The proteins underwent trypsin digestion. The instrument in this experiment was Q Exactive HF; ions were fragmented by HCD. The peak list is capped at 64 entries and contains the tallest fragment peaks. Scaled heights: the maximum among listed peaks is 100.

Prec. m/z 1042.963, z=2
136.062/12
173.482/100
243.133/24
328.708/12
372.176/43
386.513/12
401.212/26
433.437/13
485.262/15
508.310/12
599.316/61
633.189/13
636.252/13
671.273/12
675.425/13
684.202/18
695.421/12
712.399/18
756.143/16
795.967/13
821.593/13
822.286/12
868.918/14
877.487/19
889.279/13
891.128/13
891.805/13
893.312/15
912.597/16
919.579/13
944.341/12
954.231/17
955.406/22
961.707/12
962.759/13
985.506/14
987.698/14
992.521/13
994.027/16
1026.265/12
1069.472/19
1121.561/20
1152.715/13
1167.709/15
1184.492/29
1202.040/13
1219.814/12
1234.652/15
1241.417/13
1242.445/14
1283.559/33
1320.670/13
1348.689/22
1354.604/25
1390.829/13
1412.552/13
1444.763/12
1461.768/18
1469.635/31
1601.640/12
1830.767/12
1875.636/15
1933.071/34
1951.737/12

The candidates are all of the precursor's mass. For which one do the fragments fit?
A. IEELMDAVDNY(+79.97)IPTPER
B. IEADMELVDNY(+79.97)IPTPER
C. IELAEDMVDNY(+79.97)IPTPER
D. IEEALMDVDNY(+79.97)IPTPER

A = IEELMDAVDNY(+79.97)IPTPER. Matching b and y ions: 11 for A, 7 for B, 7 for C and 8 for D.

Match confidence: 0.99
Ions assigned:
243.133: b2
372.176: b3
401.212: y3
485.262: b4
599.316: y5
712.399: y6
1069.472: y8
1184.492: y9
1283.559: y10
1354.604: y11
1469.635: y12